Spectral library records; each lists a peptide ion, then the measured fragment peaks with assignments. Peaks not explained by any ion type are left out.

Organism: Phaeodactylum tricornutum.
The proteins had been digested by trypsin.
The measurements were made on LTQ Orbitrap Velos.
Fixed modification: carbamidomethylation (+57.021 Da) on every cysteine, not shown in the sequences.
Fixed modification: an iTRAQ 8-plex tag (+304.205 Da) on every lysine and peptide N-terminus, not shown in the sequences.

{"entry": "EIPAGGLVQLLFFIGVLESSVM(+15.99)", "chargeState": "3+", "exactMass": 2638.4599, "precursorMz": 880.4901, "peaks": [[101.071, 10.5, "Q immonium"], [166.053, 70.1, "y1+"], [227.175, 4.8, "int. LL"], [228.134, 22.3, "int. VQ"], [242.150, 11.3, "int. QL"], [243.135, 10.5, "int. LE"], [261.160, 5.8, "int. LF"], [265.122, 24.8, "y2+"], [270.182, 10.3, "int. GLV"], [355.232, 5.6, "int. QLL"], [434.251, 22.3, "b1+"], [439.184, 11.6, "y4+"], [521.313, 75.1, "int. LLFF"], [547.336, 47.8, "b2+"], [568.238, 5.0, "y5+"], [681.311, 6.1, "y6+"], [715.416, 5.2, "b4+"], [829.467, 59.1, "b6+"], [837.405, 7.0, "y8+"], [942.552, 100.0, "b7+"], [1041.622, 43.3, "b8+"], [1169.682, 37.1, "b9+"], [1282.770, 13.7, "b10+"], [1395.855, 8.9, "b11+"]]}
Certainty: 0.99